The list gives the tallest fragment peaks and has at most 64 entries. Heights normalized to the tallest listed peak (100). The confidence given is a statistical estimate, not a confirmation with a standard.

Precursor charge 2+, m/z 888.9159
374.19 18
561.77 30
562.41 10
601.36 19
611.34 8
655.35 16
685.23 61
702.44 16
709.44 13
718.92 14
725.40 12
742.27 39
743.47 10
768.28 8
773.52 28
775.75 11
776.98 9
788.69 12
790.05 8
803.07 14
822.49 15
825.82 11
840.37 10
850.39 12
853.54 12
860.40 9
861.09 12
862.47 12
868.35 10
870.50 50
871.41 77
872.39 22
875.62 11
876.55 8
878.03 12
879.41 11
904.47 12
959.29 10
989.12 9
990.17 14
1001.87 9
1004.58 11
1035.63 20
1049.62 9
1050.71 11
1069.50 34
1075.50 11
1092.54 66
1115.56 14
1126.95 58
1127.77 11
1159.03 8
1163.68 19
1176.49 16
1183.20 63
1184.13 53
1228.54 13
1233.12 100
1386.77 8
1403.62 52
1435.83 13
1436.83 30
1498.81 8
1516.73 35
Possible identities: {"(-nh3)-QLC(cam)DNAGFDATNILNK": "99%"}
PTMs: ammonia loss on the N-terminus and carbamidomethylation on C3; Molecular formula: C75H117N21O27S; Calculated mass: 1775.8148 Da; Precursor mass error: +1.3 ppm; Cleavages seen: 8 of 15; Organism: Mus musculus; Measured neutral mass: 1775.817 Da; Order not shown by the fragments: Q1-N5, F8-D9, N12-I13, N15-K16
What each peak is: 374.19 [y(3)], 601.36 [y(5)], 702.44 [y(6)], 773.52 [y(7)], 1035.63 [y(9)], 1092.54 [y(10)], 1163.68 [y(11)], 685.23 [b(6)], 742.27 [b(7)], 1075.50 [b(10)], 1176.49 [b(11)], 1403.62 [b(13)], 1516.73 [b(14)], 871.41 [b(8)-H2O or y(8)-NH3], 743.47 [b(7) M+1]

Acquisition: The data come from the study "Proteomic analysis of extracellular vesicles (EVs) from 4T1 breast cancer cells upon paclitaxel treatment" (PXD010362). Sample organism: Mus musculus. The study asks how chemotherapy changes the protein cargo of extracellular vesicles released by mouse 4T1 breast cancer cells. Cells were treated for 72 h with paclitaxel or its vehicle, cremophor, and EVs were isolated by ultracentrifugation for proteomics. Two acquisition batches each hold paired paclitaxel and vehicle samples. Sample details: strain: 4T1; material: extracellular vesicles; treatment: vehicle (cremophor); time: 72 h; medium: EV-depleted medium with 5% FBS. MS used: LTQ Orbitrap Elite. Fragment tolerance: 0.5 m/z.